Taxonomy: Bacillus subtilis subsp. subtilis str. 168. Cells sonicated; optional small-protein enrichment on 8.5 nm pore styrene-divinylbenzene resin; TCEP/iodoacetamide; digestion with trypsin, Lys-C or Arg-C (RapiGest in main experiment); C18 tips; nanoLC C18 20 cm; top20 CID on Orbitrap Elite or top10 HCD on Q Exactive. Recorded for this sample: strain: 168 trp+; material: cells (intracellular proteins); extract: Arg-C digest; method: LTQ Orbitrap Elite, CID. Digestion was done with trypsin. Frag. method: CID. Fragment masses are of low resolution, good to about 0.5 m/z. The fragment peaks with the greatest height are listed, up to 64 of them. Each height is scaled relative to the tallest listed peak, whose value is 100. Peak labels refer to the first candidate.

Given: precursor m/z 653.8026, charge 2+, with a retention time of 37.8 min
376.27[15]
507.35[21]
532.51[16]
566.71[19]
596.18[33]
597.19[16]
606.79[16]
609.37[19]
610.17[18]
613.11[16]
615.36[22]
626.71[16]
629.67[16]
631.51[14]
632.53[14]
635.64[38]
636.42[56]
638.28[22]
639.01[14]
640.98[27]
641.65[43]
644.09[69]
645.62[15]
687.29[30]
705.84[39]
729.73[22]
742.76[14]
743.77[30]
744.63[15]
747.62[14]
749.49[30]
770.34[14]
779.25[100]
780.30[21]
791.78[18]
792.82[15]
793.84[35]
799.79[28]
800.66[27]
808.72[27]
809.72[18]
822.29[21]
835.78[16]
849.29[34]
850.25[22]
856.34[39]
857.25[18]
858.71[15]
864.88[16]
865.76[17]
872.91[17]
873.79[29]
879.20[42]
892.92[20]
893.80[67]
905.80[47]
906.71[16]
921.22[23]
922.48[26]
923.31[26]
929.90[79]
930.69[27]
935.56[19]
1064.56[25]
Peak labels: 376.27 [y3]; 507.35 [y4]; 636.42 [y5]; 749.49 [y6]; 935.56 [y7]; 1064.56 [y8]
Likeliest peptide: LEEWIEMSNR
Match probability: 0.90
Chemical formula: C56H87N15O19S
Calculated mass: 1305.6023 Da
Bond coverage: 6 of 9
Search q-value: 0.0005
Source protein: General stress protein 13 (yugI, P80870)
Location: 115-124
Measured neutral mass: 1305.591 Da
Order not shown by the fragments: L1-E2, S8-R10